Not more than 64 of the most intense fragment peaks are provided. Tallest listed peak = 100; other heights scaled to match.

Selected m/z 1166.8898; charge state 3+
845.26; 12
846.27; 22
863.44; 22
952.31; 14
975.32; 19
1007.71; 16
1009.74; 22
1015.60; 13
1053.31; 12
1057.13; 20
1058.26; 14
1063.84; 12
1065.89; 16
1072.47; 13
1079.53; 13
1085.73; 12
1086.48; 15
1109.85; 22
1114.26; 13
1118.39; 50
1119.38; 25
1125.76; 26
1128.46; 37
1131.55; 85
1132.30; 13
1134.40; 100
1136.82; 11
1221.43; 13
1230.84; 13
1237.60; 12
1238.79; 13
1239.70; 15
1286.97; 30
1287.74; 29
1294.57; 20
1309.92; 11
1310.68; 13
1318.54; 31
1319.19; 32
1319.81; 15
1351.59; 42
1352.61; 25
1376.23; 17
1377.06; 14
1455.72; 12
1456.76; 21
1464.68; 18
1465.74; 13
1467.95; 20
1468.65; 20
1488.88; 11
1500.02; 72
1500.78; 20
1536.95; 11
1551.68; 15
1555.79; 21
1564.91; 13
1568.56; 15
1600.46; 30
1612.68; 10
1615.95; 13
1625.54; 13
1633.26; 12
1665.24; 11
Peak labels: 1079.53 [y11], 1237.60 [y13 +GT], 1294.57 [y14 +G], 1351.59 [y15 +G], 1464.68 [y16 +L], 1551.68 [y17 +S], 952.31 [y20++ +LTH], 1238.79 [y25++], 1318.54 [y26++ +C[Carbamidomethyl]], 1500.02 [y29++ +SC[Carbamidomethyl]D], 863.44 [b7], 1468.65 [b12], 1131.55 [b20++], 1633.26 [b31++], 845.26 [y18++ or b7-H2O], 1352.61 [y15 13C], 1465.74 [y16 13C]
Peptide matches:
* [Carbamyl]-KEAESC[Carbamidomethyl]DC[Carbamidomethyl]LQGFQLTHSLGGGTGSGM[Oxidation]GTLLISK	uncertain, 45%
* K[Carbamyl]EAESC[Carbamidomethyl]DC[Carbamidomethyl]LQGFQLTHSLGGGTGSGM[Oxidation]GTLLISK	outside chance, 20%
* [Carbamyl]-KEAESC[Carbamidomethyl]DC[Carbamidomethyl]LQGFQLTHSLGGGTGSGM[Oxidation]GTLLLSK	outside chance, 10%
Neutral mass: 3497.648 Da

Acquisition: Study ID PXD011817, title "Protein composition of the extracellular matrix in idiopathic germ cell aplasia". Sampled organism(s): Homo sapiens. Sample details: material: testis decellularized extracellular matrix; clinical group: idiopathic non-obstructive azoospermia; extract: urea/thiourea/CHAPS/Zwittergent solubilized ECM proteins, tryptic FASP digest. Cleaved with trypsin. Mass spectrometer used: LTQ Orbitrap. The fragment scans are low resolution (about ±0.5 m/z).